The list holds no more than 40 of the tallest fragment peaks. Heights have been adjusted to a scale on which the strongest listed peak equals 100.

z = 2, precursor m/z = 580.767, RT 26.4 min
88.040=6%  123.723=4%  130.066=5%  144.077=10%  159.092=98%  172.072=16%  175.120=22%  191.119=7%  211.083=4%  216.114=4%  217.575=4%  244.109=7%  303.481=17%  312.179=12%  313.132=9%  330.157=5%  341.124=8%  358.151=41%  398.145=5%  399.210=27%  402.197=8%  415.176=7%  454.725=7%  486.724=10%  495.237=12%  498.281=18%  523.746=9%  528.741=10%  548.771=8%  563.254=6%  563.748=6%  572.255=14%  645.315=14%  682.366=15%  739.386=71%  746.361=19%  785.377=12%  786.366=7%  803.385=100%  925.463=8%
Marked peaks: 175.120 y1 +R, 312.179 y2 +H, 399.210 y3 +S, 498.281 y4 +V, 645.315 y5 +M[+15.9949], 746.361 y6 +T, 803.385 y7 +G, 402.197 y7++, 495.237 y8++ +W, 523.746 y9++ +G, 172.072 b2 +NG, 358.151 b3 +W, 415.176 b4 +G, 682.366 y6-CH4SO, 739.386 y7-CH4SO, 785.377 y7-H2O, 786.366 y7-NH3, 925.463 y8-CH4SO, 486.724 y8-NH3++, 341.124 b3-NH3, 398.145 b4-NH3, 144.077 a2, 330.157 a3, 548.771 prec-CH4SO++, 572.255 prec-NH3++, 216.114 int GW-CO, 244.109 int GW, 159.092 imm. W
Proposed sequence: NGWGTM[+15.9949]VSHR (0.99)
Mods: oxidation on M6
Formula: C48H73N17O15S
Intensity explained: 87%
Backbone bonds with an ion: 9 of 9
From protein: Enolase (Eno, P15007)
Precursor neutral mass: 1159.519 Da

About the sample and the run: The sample was sourced from Drosophila melanogaster. Protease for the digest: trypsin. Instrument: Q Exactive HF (fragmentation by HCD).